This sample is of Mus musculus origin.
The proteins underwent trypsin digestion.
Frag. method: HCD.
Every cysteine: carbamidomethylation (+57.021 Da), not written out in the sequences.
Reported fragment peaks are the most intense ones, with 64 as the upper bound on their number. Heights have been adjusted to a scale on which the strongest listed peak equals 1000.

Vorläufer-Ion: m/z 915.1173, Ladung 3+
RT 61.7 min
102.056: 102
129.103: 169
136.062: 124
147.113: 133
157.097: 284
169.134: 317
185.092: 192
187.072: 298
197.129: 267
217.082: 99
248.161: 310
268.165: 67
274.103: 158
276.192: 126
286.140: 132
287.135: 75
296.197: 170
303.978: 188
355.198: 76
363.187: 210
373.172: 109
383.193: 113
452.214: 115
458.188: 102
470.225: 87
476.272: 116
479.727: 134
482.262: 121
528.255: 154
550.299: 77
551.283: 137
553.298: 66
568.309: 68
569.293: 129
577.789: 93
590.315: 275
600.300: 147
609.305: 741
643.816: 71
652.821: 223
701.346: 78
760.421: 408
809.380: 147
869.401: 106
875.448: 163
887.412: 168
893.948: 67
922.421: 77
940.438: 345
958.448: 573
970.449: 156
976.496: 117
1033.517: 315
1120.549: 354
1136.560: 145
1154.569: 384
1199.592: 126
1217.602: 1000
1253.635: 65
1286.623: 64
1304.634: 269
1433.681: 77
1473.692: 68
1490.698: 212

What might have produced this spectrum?
- QGTLSVDGEAPVVGESPSGTDGLNLDTK (0.99)

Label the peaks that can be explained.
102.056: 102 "imm. E"
129.103: 169 "y1-H2O"
136.062: 124 "unknown"
147.113: 133 "y1"
157.097: 284 "int(VG)"
169.134: 317 "int(PV-CO)"
185.092: 192 "int(SP)"
187.072: 298 "int(GE)"
197.129: 267 "int(PV)"
217.082: 99 "int(ES)"
248.161: 310 "y2"
268.165: 67 "int(APV)"
274.103: 158 "int(GES)"
276.192: 126 "unknown"
286.140: 132 "int(VGE)"
287.135: 75 "b3"
296.197: 170 "int(PVV)"
303.978: 188 "unknown"
355.198: 76 "unknown"
363.187: 210 "y3"
373.172: 109 "int(VGES)"
383.193: 113 "b4-NH3"
452.214: 115 "unknown"
458.188: 102 "int(PSGTD)"
470.225: 87 "b5-NH3"
476.272: 116 "y4"
479.727: 134 "unknown"
482.262: 121 "int(PVVGE)"
528.255: 154 "unknown"
550.299: 77 "unknown"
551.283: 137 "unknown"
553.298: 66 "unknown"
568.309: 68 "b6-H2O"
569.293: 129 "b6-NH3"
577.789: 93 "unknown"
590.315: 275 "y5"
600.300: 147 "y12-H2O^2"
609.305: 741 "y12^2"
643.816: 71 "y13-H2O^2"
652.821: 223 "y13^2"
701.346: 78 "b7"
760.421: 408 "y7"
809.380: 147 "unknown"
869.401: 106 "b9-H2O"
875.448: 163 "y8"
887.412: 168 "b9"
893.948: 67 "unknown"
922.421: 77 "unknown"
940.438: 345 "b10-H2O"
958.448: 573 "b10"
970.449: 156 "unknown"
976.496: 117 "y9"
1033.517: 315 "y10"
1120.549: 354 "y11"
1136.560: 145 "b12-H2O"
1154.569: 384 "b12"
1199.592: 126 "y12-H2O"
1217.602: 1000 "y12"
1253.635: 65 "b13"
1286.623: 64 "y13-H2O"
1304.634: 269 "y13"
1433.681: 77 "y14"
1473.692: 68 "unknown"
1490.698: 212 "y15"

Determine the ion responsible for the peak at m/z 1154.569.
The peak at m/z 1154.569 is b12: the first 12 residues (QGTLSVDGEAPV), charge 1+.

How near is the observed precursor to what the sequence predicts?
We calculate m/z 915.1138, so the error is +3.8 ppm.